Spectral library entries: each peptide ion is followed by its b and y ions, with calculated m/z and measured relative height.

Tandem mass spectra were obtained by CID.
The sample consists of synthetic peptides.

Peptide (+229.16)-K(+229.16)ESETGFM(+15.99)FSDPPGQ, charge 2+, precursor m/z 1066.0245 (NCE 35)
398.203 32 y4
513.230 2 y5
587.428 1 b1
619.345 1 b7²⁺
692.863 2 b8²⁺
716.471 2 b2
766.397 2 b9²⁺
809.913 2 b10²⁺
867.426 100 b11²⁺
894.366 2 y8
915.953 5 b12²⁺
932.545 3 b4
964.479 2 b13²⁺
992.990 6 b14²⁺
1033.593 25 b5
1090.615 1 b6
1237.683 3 b7
1384.718 2 b8
1531.787 2 b9
1618.819 2 b10
1733.846 58 b11

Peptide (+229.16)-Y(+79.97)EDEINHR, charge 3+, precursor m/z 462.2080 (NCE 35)
156.593 2 y2²⁺
175.119 14 y1
213.614 9 y3²⁺
270.156 19 y4²⁺
312.178 18 y2
334.677 37 y5²⁺
392.191 12 y6²⁺
426.221 79 y3
456.712 100 y7²⁺
473.200 14 b1
539.305 23 y4
602.242 10 b2
605.753 12 b7²⁺
668.347 2 y5
717.269 72 b3
846.312 46 b4
959.396 4 b5
1073.439 3 b6

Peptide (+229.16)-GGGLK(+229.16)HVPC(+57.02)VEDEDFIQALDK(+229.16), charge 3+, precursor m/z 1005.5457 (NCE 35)
344.213 2 b2
376.276 45 y1
401.235 2 b3
436.292 8 b5²⁺
458.787 1 y6²⁺
491.303 38 y2
504.821 65 b6²⁺
514.319 3 b4
532.321 7 y7²⁺
554.356 80 b7²⁺
602.882 5 b8²⁺
604.387 21 y3
675.424 30 y4
682.897 9 b9²⁺
732.432 13 b10²⁺
796.953 14 b11²⁺
803.482 32 y5
825.925 1 y12²⁺
854.466 59 b12²⁺
871.577 13 b5
905.940 2 y13²⁺
916.567 23 y6
918.988 18 b13²⁺
954.467 24 y14²⁺
976.501 100 b14²⁺
1008.635 15 b6
1050.035 25 b15²⁺
1063.635 40 y7
1072.530 4 y16²⁺
1106.577 58 b16²⁺
1107.704 87 b7
1170.607 44 b17²⁺
1178.662 13 y8
1204.757 1 b8
1206.125 35 b18²⁺
1251.159 3 y17²⁺
1262.667 21 b19²⁺
1307.704 31 y9
1320.181 80 b20²⁺
1364.787 3 b9
1422.731 17 y10
1463.856 2 b10
1551.774 8 y11
1592.898 1 b11
1650.842 3 y12
1707.925 2 b12
1907.926 38 y14
1951.995 1 b14

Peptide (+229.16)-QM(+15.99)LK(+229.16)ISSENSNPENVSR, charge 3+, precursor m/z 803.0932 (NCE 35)
262.151 4 y2
358.229 20 b1
361.219 2 y3
475.262 49 y4
488.307 16 b4²⁺
505.264 4 b2
508.741 2 y9²⁺
544.849 20 b5²⁺
588.365 18 b6²⁺
604.305 2 y5
616.779 2 y11²⁺
618.348 13 b3
631.881 9 b7²⁺
696.402 27 b8²⁺
701.358 64 y6
716.837 2 y13²⁺
753.424 51 b9²⁺
815.401 20 y7
853.961 100 b11²⁺
895.466 24 y14²⁺
902.433 24 y8
952.008 16 y15²⁺
967.009 24 b13²⁺
975.606 7 b4
1016.476 53 y9
1024.030 11 b14²⁺
1025.526 24 y16²⁺
1073.564 18 b15²⁺
1088.690 4 b5
1117.080 22 b16²⁺
1145.518 11 y10
1232.550 22 y11
1319.582 29 y12
1432.666 11 y13

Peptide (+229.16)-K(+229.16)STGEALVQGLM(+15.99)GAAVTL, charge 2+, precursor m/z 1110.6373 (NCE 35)
587.428 6 b1
674.460 2 b2
678.349 2 y7
686.914 12 b9²⁺
715.424 28 b10²⁺
771.966 38 b11²⁺
775.508 2 b3
791.433 1 y8
832.529 2 b4
845.484 40 b12²⁺
848.455 1 y9
873.995 35 b13²⁺
909.513 68 b14²⁺
945.032 100 b15²⁺
961.572 15 b5
976.513 5 y10
994.566 80 b16²⁺
1032.609 14 b6
1045.090 44 b17²⁺
1075.582 1 y11
1145.693 28 b7
1244.761 52 b8
1372.820 32 b9
1429.842 7 b10
1542.926 18 b11
1689.961 4 b12
1818.020 1 b14

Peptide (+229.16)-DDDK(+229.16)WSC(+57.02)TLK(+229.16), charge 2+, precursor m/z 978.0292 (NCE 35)
345.197 4 b1
376.276 15 y1
460.224 21 b2
489.360 8 y2
559.798 1 b5²⁺
575.251 34 b3
590.407 3 y3
683.329 5 b7²⁺
690.907 100 y7²⁺
748.421 65 y8²⁺
750.438 10 y4
790.395 9 b9²⁺
805.934 75 y9²⁺
837.470 18 y5
932.509 28 b4
1023.549 12 y6
1118.588 12 b5
1205.620 1 b6
1365.651 3 b7
1380.807 42 y7
1466.699 4 b8
1495.834 19 y8
1579.783 15 b9
1610.861 7 y9

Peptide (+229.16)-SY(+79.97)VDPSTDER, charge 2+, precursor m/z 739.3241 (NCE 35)
304.162 13 y2
659.300 2 b3
704.321 96 y6
774.327 100 b4
1174.487 14 b8
1303.529 2 b9

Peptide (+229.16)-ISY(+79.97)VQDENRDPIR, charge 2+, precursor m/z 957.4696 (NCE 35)
343.254 3 b1
385.256 45 y3
430.286 2 b2
500.283 4 y4
656.384 1 y5
673.316 2 b3
765.345 4 b10²⁺
770.427 8 y6
772.384 5 b4
786.346 2 y12²⁺
870.414 6 b12²⁺
899.469 100 y7
900.443 78 b5
1014.496 2 y8
1015.470 32 b6
1142.555 1 y9
1144.512 7 b7
1241.623 2 y10
1258.555 2 b8
1414.656 4 b9
1529.683 35 b10
1571.685 2 y12
1739.820 3 b12

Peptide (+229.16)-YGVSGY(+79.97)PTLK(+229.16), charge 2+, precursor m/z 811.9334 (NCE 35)
376.276 60 y1
393.234 26 b1
450.255 47 b2
489.360 15 y2
549.323 72 b3
590.407 4 y3
636.355 37 b4
687.460 100 y4
693.377 14 b5
930.490 8 y5
936.407 65 b6
987.511 44 y6
1033.459 2 b7
1074.543 84 y7
1134.507 3 b8
1173.612 12 y8
1230.633 41 y9
1247.591 22 b9

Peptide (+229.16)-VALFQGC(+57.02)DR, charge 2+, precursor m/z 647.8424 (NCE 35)
290.146 2 y2
329.239 43 b1
400.276 41 b2
450.177 2 y3
507.198 14 y4
513.360 52 b3
635.257 13 y5
660.428 27 b4
782.325 42 y6
788.487 40 b5
845.508 11 b6
895.409 33 y7
966.446 100 y8
1005.539 10 b7
1120.566 67 b8

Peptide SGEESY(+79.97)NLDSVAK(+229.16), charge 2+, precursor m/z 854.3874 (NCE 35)
376.276 55 y1
403.146 6 b4
447.313 100 y2
488.287 1 y7²⁺
490.178 6 b5
546.381 25 y3
633.413 54 y4
653.318 3 y9²⁺
717.839 7 y10²⁺
733.208 8 b6
748.440 71 y5
782.361 10 y11²⁺
810.871 9 y12²⁺
847.251 1 b7
861.524 14 y6
960.335 32 b8
975.567 30 y7
1075.362 29 b9
1162.394 9 b10
1218.597 15 y8
1261.462 24 b11
1305.629 15 y9
1332.499 28 b12

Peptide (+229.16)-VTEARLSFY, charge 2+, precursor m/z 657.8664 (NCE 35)
329.239 28 b1
393.737 26 b5²⁺
430.286 11 b2
450.279 3 b6²⁺
493.795 16 b7²⁺
529.266 1 y4
559.329 77 b3
567.329 35 b8²⁺
630.366 13 b4
685.367 3 y5
756.404 100 y6
786.467 2 b5
885.446 8 y7
986.494 55 y8
1133.652 1 b8

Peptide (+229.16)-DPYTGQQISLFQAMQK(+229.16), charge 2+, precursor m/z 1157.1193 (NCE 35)
345.197 25 b1
376.276 15 y1
442.250 3 b2
504.334 19 y2
605.313 16 b3
635.375 23 y3
706.361 38 b4
711.902 1 y10²⁺
763.382 9 b5
834.471 33 y5
891.441 27 b6
981.539 70 y6
985.024 35 y15²⁺
1019.500 59 b7
1094.623 31 y7
1132.584 53 b8
1181.655 100 y8
1219.616 18 b9
1294.739 41 y9
1332.700 22 b10
1422.798 26 y10
1479.768 21 b11
1550.856 8 y11
1607.827 44 b12
1678.864 15 b13
1708.925 17 y13
1809.904 12 b14
1871.989 2 y14
1937.963 10 b15
1969.042 57 y15